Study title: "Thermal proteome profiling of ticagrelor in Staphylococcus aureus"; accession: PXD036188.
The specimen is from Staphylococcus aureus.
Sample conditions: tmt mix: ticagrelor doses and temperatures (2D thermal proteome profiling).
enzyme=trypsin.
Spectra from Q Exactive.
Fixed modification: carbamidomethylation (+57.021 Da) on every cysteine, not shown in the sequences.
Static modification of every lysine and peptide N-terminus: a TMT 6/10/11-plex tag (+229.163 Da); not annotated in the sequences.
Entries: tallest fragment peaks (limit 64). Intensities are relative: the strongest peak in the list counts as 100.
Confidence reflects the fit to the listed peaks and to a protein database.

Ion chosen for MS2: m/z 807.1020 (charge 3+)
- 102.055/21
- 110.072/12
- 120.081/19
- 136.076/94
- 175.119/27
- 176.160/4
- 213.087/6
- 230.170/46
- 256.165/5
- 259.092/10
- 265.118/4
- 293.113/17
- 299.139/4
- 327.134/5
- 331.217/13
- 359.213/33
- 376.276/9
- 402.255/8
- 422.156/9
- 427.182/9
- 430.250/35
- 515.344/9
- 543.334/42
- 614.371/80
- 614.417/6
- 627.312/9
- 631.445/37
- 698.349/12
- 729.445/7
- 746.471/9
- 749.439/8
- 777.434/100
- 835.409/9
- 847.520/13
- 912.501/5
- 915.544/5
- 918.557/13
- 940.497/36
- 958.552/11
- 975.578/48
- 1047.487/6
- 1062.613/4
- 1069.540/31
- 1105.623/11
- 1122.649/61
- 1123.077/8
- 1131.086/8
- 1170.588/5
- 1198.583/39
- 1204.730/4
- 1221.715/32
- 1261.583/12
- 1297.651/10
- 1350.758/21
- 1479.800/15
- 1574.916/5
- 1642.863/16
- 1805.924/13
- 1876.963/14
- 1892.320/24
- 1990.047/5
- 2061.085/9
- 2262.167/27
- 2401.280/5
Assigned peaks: 175.119: y1 +R, 631.445: y3 +VK, 746.471: y4 +D, 847.520: y5 +T, 918.557: y6 +A, 975.578: y7 +G, 1122.649: y8 +F, 1221.715: y9 +V, 1350.758: y10 +E, 1479.800: y11 +E, 1642.863: y12 +Y, 1805.924: y13 +Y, 1876.963: y14 +A, 1990.047: y15 +L, 2061.085: y16 +A, 359.213: b1 +E, 430.250: b2 +A, 543.334: b3 +L, 614.371: b4 +A, 777.434: b5 +Y, 940.497: b6 +Y, 1069.540: b7 +E, 1198.583: b8 +E, 1297.651: b9 +V, 614.417: y3-NH3, 729.445: y4-NH3, 958.552: y7-NH3, 1105.623: y8-NH3, 331.217: a1, 402.255: a2, 515.344: a3, 749.439: a5, 912.501: a6, 1170.588: a8, 256.165: ALA internal, 259.092: EE internal, 265.118: YE-CO internal, 293.113: YE internal, 299.139: YY-CO internal, 327.134: YY internal, 422.156: YEE internal, 102.055: imm(E), 120.081: imm(F), 136.076: imm(Y), 230.170: cleaved tag
Best candidate: EALAYYEEVFGATDVKR
Est. probability: 0.50
Close rivals: EAIAYYEEVFGATDVKR (confidence 0.50)
The I/L forms fit the peaks equally well.